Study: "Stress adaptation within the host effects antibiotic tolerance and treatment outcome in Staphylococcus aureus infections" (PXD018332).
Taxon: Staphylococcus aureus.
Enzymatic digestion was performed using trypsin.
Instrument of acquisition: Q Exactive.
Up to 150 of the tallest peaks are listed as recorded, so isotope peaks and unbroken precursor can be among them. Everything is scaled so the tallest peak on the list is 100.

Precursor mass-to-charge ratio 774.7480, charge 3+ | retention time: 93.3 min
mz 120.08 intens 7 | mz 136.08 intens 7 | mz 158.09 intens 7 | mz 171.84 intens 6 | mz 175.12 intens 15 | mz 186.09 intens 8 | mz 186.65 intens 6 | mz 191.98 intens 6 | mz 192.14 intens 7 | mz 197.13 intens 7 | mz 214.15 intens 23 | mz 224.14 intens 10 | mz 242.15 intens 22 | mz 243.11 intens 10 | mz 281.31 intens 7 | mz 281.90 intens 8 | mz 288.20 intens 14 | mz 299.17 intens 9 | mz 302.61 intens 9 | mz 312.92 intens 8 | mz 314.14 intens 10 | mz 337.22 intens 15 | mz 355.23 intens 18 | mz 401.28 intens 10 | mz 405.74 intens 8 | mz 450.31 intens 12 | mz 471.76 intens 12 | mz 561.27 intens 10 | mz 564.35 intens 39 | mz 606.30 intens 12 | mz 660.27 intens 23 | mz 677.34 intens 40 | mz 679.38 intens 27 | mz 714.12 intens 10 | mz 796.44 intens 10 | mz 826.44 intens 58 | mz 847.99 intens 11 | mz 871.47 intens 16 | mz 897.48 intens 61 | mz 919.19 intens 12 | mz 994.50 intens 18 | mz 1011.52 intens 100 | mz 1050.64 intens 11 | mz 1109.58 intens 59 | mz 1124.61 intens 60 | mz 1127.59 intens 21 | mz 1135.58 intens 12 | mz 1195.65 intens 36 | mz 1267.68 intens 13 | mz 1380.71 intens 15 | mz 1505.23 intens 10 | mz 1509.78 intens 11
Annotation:
175.12  y_1
288.20  y_2
401.28  y_3
564.35  y_4
679.38  y_5
826.44  y_6
897.48  y_7
1011.52  y_8
1124.61  y_9
1195.65  y_10
1380.71  y_12
242.15  b_2
355.23  b_3
871.47  b_9
1127.59  b_12
158.09  y_1-NH3
994.50  y_8-NH3
224.14  b_2-H2O
337.22  b_3-H2O
450.31  b_4-H2O
796.44  b_8-H2O
1109.58  b_12-H2O
214.15  a_2
186.09  internal-AN
243.11  internal-GAN
299.17  internal-ALN
314.14  internal-AGAN
120.08  imm F
136.08  imm Y
First choice: QIIISMGAGANAALNAFDYIIR - confident
Chemical formula: C104H168N28O30S
Bond coverage: 14 of 21
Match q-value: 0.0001